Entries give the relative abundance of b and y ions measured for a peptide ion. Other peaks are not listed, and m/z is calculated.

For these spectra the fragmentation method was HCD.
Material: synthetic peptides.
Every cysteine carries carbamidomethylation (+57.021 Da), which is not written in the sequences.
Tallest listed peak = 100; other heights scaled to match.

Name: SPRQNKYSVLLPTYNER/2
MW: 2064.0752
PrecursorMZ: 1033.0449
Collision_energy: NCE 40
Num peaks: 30
175.119 100 y1
185.092 12 b2
304.162 17 y2
341.193 48 b3
418.204 14 y3
469.252 9 b4
481.246 6 b8++
530.780 6 b9++
581.268 12 y4
583.295 16 b5
587.322 3 b10++
682.315 8 y5
711.390 11 b6
779.368 75 y6
874.453 6 b7
892.452 28 y7
941.003 5 y15++
945.989 3 b16++
961.485 9 b8
989.529 6 y16++
1005.536 28 y8
1060.553 11 b9
1104.605 12 y9
1173.637 20 b10
1191.637 36 y10
1286.722 16 b11
1354.700 30 y11
1482.795 9 y12
1596.838 9 y13
1724.897 6 y14

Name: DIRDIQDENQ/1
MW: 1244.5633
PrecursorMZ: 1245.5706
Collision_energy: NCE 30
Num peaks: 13
229.118 4 b2
261.119 3 y2
385.219 10 b3
500.246 18 b4
505.189 3 y4
613.330 3 b5
633.247 4 y5
741.389 19 b6
856.416 75 b7
985.458 17 b8
1017.460 4 y8
1099.501 14 b9
1130.544 100 y9

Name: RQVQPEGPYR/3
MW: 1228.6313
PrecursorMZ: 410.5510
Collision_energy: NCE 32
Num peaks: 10
175.119 16 y1
285.167 51 b2
338.182 6 y2
359.680 14 y6++
384.235 71 b3
435.235 13 y3
492.257 100 y4
512.294 70 b4
621.299 32 y5
718.352 66 y6

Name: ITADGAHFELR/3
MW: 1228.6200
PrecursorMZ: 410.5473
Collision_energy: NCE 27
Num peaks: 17
175.119 12 y1
215.139 15 b2
288.203 39 y2
351.190 49 y5++
386.709 8 y6++
415.219 63 y7++
417.246 15 y3
472.733 53 y8++
508.251 90 y9++
558.775 100 y10++
564.314 51 y4
701.373 41 y5
772.410 7 y6
829.432 18 y7
942.432 1 b9
944.458 30 y8
1015.496 2 y9